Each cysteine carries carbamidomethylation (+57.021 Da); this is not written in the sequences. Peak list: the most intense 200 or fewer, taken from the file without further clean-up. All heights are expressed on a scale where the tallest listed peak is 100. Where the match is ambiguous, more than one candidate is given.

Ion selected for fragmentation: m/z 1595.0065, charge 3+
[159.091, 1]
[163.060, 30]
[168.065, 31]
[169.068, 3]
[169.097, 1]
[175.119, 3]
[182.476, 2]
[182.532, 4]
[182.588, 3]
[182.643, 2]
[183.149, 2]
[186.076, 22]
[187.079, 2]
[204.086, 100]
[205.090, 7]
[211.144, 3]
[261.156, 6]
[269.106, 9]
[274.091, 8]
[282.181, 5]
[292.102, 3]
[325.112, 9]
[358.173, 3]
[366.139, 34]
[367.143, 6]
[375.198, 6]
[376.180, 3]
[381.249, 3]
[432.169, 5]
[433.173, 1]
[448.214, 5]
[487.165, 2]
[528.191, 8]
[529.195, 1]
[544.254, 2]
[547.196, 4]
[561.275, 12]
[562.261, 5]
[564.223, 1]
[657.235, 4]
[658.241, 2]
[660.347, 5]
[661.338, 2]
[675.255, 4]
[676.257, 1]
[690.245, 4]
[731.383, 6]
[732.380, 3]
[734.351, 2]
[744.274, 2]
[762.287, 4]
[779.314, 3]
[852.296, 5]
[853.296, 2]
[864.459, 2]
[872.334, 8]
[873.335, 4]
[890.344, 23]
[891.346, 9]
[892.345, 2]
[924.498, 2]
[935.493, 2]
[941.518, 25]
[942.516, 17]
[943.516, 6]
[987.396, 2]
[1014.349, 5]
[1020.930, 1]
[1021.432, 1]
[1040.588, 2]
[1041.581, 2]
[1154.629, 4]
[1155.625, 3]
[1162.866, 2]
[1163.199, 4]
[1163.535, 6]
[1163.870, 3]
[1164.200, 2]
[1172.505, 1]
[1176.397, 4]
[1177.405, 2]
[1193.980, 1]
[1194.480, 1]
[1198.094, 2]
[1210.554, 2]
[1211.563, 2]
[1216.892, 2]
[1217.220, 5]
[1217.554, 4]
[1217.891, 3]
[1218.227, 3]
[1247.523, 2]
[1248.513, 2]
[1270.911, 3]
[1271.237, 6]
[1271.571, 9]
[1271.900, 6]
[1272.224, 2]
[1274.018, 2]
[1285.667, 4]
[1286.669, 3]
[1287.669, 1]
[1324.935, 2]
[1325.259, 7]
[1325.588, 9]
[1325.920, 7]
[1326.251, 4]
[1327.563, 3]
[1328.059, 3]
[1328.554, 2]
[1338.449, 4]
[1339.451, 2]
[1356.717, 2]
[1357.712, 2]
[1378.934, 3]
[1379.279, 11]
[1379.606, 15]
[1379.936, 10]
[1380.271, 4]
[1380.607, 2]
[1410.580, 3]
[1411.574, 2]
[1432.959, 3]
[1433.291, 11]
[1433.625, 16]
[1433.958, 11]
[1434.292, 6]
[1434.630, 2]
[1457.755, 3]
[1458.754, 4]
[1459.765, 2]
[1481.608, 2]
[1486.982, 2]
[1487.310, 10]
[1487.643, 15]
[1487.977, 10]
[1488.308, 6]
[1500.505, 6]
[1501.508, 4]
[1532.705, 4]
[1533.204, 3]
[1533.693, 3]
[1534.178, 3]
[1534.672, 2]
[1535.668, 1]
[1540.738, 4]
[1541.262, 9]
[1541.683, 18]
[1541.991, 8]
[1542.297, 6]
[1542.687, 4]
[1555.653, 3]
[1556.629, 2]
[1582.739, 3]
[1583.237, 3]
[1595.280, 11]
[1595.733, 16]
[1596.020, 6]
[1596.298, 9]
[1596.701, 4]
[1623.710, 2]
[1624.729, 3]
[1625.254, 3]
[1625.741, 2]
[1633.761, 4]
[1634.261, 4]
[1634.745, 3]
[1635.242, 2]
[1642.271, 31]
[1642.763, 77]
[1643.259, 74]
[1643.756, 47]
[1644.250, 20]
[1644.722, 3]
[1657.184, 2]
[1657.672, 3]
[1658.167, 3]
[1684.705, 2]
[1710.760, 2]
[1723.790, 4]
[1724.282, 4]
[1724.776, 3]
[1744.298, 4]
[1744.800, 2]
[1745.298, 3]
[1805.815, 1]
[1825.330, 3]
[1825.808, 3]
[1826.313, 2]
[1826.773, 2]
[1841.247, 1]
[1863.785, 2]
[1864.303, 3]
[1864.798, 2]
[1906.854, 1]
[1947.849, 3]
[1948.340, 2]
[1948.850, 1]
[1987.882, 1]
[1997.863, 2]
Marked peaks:
168.065 → oxonium HexNAc-2H2O
169.068 → oxonium HexNAc-2H2O M+1
183.149 → int(PI-CO)
186.076 → oxonium HexNAc-H2O
187.079 → oxonium HexNAc-H2O M+1
204.086 → oxonium HexNAc
205.090 → oxonium HexNAc M+1
211.144 → int(PI)
261.156 → y3
269.106 → b2
282.181 → int(PIA)
358.173 → y4-NH3
366.139 → oxonium HexHexNAc
367.143 → oxonium HexHexNAc M+1
375.198 → y4
381.249 → int(VPIA)
432.169 → b3
433.173 → b3 M+1
528.191 → oxonium Hex2HexNAc
529.195 → oxonium Hex2HexNAc M+1
544.254 → y5-NH3
547.196 → b4
561.275 → y5
660.347 → y6
675.255 → b5
676.257 → b5 M+1
731.383 → y7
732.380 → y7 M+1
734.351 → int(PPYYNV)
744.274 → b6-H2O
762.287 → b6
872.334 → b7-H2O
873.335 → b7-H2O M+1
890.344 → b7
891.346 → b7 M+1
892.345 → b7 M+2
924.498 → y9-NH3
941.518 → y9
942.516 → y9 M+1
943.516 → y9 M+2
987.396 → b8
1040.588 → y10
1154.629 → y11
1155.625 → y11 M+1
1162.866 → Y2(3+)
1163.199 → Y2(3+) M+1
1163.535 → Y2(3+) M+2
1163.870 → Y2(3+) M+3
1216.892 → Y3(3+)
1217.220 → Y3(3+) M+1
1217.554 → Y3(3+) M+2
1217.891 → Y3(3+) M+3
1247.523 → b10
1270.911 → Y4(3+)
1271.237 → Y4(3+) M+1
1271.571 → Y4(3+) M+2
1271.900 → Y4(3+) M+3
1285.667 → y12
1286.669 → y12 M+1
1287.669 → y12 M+2
1356.717 → y13
1357.712 → y13 M+1
1410.580 → b11
1411.574 → b11 M+1
1457.755 → y14
1458.754 → y14 M+1
1459.765 → y14 M+2
1642.271 → Y1(2+)
1642.763 → Y1(2+) M+1
1643.259 → Y1(2+) M+2
1643.756 → Y1(2+) M+3
Proposed peptide: MHYDQSQPPYYNVTAMNVPIAVWNGGK, glycosylated (about 1703 Da of glycan, composition uncertain) [fairly high]
Observed mass: 4781.998 Da

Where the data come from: Tissue samples come in paired C and N pieces from nine donors (G2–G10), possibly cancer and adjacent normal tissue. Plasma and RB samples were processed in triplicate with additional pretreatment variants (SMSC, RPR). The digesting enzyme was trypsin. Fragmentation | HCD.